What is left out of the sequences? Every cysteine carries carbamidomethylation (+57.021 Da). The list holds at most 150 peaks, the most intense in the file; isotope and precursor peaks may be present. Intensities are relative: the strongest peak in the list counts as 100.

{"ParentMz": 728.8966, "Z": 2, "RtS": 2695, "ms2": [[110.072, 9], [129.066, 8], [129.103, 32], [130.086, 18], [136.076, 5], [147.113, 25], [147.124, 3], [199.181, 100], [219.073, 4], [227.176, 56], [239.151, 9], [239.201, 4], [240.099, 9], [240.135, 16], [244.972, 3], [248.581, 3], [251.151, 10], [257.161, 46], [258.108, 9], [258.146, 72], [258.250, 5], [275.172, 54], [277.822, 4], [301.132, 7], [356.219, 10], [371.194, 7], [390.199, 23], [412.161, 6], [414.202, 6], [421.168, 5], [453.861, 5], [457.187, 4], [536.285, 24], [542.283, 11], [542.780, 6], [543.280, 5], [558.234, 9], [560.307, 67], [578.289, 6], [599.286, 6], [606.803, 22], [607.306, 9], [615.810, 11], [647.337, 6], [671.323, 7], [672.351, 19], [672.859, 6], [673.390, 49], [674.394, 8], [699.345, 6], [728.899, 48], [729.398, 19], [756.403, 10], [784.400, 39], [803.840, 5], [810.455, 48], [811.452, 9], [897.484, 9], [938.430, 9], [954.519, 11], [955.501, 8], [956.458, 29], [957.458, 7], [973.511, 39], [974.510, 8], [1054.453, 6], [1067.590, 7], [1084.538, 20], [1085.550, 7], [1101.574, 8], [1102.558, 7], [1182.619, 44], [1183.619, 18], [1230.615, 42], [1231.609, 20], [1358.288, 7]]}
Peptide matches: {"LLEQYHLGLDQK": "99%"}
PTMs: none
Chemical formula: C66H105N17O20
Theoretical neutral mass: 1455.7722 Da
Precursor error: +4.4 ppm
Intensity explained: 84%
Neutral mass: 1455.779 Da
Order not fixed by the main ion series: G8-L9
Ion assignments: 110.07 -> immonium H | 129.10 -> y1-H2O | 130.09 -> y1-NH3 | 136.08 -> immonium Y | 147.11 -> y1 | 199.18 -> a2 | 227.18 -> b2 | 240.10 -> EQ-H2O internal | 251.15 -> HL internal | 257.16 -> y2-H2O | 258.11 -> EQ internal | 258.15 -> y2-NH3 | 275.17 -> y2 | 301.13 -> YH internal | 356.22 -> b3 | 371.19 -> LEQ internal | 390.20 -> y3 | 414.20 -> GLDQ internal | 542.28 -> y9-H2O++ | 542.78 -> y9-H2O++ M+1 | 543.28 -> y9-H2O++ M+2 | 558.23 -> EQYH internal | 560.31 -> y5 | 606.80 -> y10-H2O++ | 607.31 -> y10-H2O++ M+1 | 615.81 -> y10++ | 647.34 -> b5 | 672.35 -> y11++ | 673.39 -> y6 | 674.39 -> y6 M+1 | 728.90 -> precursor++ | 729.40 -> precursor++ M+1 | 756.40 -> a6 | 784.40 -> b6 | 810.46 -> y7 | 811.45 -> y7 M+1 | 897.48 -> b7 | 955.50 -> y8-H2O | 973.51 -> y8 | 974.51 -> y8 M+1 | 1067.59 -> b9 | 1084.54 -> y9-NH3 | 1085.55 -> y9-NH3 M+1 | 1101.57 -> y9 | 1182.62 -> b10 | 1183.62 -> b10 M+1 | 1230.62 -> y10 | 1231.61 -> y10 M+1

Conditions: The sample analysed here came from Homo sapiens. Precursor fragmentation: HCD.